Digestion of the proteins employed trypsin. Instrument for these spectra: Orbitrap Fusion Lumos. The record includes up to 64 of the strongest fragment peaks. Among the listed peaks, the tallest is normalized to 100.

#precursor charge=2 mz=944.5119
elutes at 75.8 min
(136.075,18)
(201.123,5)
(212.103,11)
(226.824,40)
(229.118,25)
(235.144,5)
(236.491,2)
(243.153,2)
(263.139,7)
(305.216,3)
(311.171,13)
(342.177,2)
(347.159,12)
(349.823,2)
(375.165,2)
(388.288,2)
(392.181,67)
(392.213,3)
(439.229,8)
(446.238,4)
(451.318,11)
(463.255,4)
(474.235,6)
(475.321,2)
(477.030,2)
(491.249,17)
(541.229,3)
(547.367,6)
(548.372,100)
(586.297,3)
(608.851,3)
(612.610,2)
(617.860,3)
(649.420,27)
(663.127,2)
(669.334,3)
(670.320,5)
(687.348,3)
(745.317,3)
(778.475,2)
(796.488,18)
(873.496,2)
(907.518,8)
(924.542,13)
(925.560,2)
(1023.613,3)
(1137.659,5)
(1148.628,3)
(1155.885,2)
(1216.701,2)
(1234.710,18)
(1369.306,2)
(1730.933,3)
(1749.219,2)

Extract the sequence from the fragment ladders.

The precursor ion at m/z 944.5119 carries charge 2+, so its neutral mass is 1887.009 Da.

With water plus a proton (19.018) as the starting point, the y ladder from the C-terminus reads:
y1 451.318: +432.300 = K(+304.21)
y2 548.372: +97.054 = P
y3 649.420: +101.048 = T
y4 796.488: +147.068 = F
y5 924.542: +128.054 = Q
y6 1023.613: +99.071 = V
y7 1137.659: +114.046 = N
y8 1234.710: +97.051 = P
What is left from the last y ion to MH+: 653.31 = unidentified residues

b series (read from the N-terminus; start 1.007, a proton):
b2 229.118: +228.111 = perhaps D + L/I, or E + V, or M + P (order unknown)
b3 392.181: +163.063 = Y
b4 491.249: +99.068 = V

Between the cleavages of b 491.249 and y 1234.710, by the precursor mass: 163.06 = Y

Result: [228.111 Da]YVYPNVQFTPK(tmtpro), incomplete where a mass is shown.

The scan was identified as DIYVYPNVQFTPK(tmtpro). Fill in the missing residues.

228.111 = DI (calculated 228.111)
Total: 1887.010 Da calculated, 1887.009 Da from the precursor.

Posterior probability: 0.99
Peak assignments: 136.075 [imm(Y)]; 201.123 [a2]; 212.103 [int(PN)]; 229.118 [b2]; 235.144 [int(YV-CO)]; 263.139 [int(YV)]; 305.216 [whole tag]; 311.171 [int(PNV)]; 342.177 [int(NVQ)]; 375.165 [int(YPN)]; 392.181 [b3]; 439.229 [int(PNVQ)]; 451.318 [y1]; 463.255 [a4]; 474.235 [int(VYPN)]; 491.249 [b4]; 548.372 [y2]; 586.297 [int(PNVQF)]; 608.851 [y8-H2O++]; 617.860 [y8++]; 649.420 [y3]; 687.348 [int(PNVQFT)]; 778.475 [y4-H2O]; 796.488 [y4]; 907.518 [y5-NH3]; 924.542 [y5]; 1023.613 [y6]; 1137.659 [y7]; 1216.701 [y8-H2O]; 1234.710 [y8]